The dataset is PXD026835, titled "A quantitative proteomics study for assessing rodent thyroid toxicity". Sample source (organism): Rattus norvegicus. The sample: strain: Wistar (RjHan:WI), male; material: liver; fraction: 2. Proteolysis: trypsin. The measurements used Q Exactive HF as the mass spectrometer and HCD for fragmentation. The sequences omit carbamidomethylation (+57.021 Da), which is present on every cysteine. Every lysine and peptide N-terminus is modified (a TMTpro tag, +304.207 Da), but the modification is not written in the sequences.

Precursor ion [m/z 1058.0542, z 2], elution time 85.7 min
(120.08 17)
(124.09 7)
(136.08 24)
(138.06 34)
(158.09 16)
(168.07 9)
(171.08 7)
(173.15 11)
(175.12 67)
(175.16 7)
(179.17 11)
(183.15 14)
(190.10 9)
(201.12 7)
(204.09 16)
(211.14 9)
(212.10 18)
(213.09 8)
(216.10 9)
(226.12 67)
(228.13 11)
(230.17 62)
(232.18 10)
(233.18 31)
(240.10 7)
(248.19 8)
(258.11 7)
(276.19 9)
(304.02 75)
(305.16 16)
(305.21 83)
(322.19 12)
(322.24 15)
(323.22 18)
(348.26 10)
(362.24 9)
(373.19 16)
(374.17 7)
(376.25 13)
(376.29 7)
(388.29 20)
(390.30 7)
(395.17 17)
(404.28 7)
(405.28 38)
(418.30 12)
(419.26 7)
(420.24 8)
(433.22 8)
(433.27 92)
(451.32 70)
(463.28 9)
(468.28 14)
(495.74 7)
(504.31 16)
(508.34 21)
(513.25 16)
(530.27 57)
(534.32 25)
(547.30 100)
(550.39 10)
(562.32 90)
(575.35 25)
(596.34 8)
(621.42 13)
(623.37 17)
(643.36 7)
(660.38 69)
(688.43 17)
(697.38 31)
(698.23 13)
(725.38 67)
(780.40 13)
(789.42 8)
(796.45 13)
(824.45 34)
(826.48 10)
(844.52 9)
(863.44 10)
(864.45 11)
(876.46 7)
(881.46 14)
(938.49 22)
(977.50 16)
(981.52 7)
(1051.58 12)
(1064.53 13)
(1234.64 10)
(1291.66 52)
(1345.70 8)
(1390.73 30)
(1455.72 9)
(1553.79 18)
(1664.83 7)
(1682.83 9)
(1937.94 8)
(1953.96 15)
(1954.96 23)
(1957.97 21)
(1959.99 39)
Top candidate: QEYVGGLSTSEIPQFR
Posterior probability: 0.99
Mods: only the fixed ones; Chemical formula: C88[13C]7H148N22[15N]2O30; Error: -1.4 ppm; Intensity explained: 57%; Bonds covered: 14 of 15; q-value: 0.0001; Order not fixed by the main ion series: P13-Q14
Fragment matches: 120.08 is imm F | 136.08 is imm Y | 158.09 is y1-NH3+ | 175.12 is y1+ | 183.15 is internal IP-CO | 201.12 is internal LS | 211.14 is internal IP | 226.12 is internal PQ | 228.13 is internal GGL | 305.16 is y2-NH3+ | 305.21 is tag ion | 322.19 is y2+ | 373.19 is internal PQF | 405.28 is a1+ | 433.22 is y3-NH3+ | 433.27 is b1+ | 530.27 is y4-NH3+ | 534.32 is a2+ | 547.30 is y4+ | 562.32 is b2+ | 643.36 is y5-NH3+ | 660.38 is y5+ | 697.38 is a3+ | 725.38 is b3+ | 789.42 is y6+ | 796.45 is a4+ | 824.45 is b4+ | 864.45 is b5-NH3+ | 876.46 is y7+ | 881.46 is b5+ | 938.49 is b6+ | 977.50 is y8+ | 1051.58 is b7+ | 1064.53 is y9+ | 1234.64 is y11+ | 1291.66 is y12+ | 1390.73 is y13+ | 1455.72 is b11+ | 1553.79 is y14+ | 1664.83 is y15-H2O+ | 1682.83 is y15+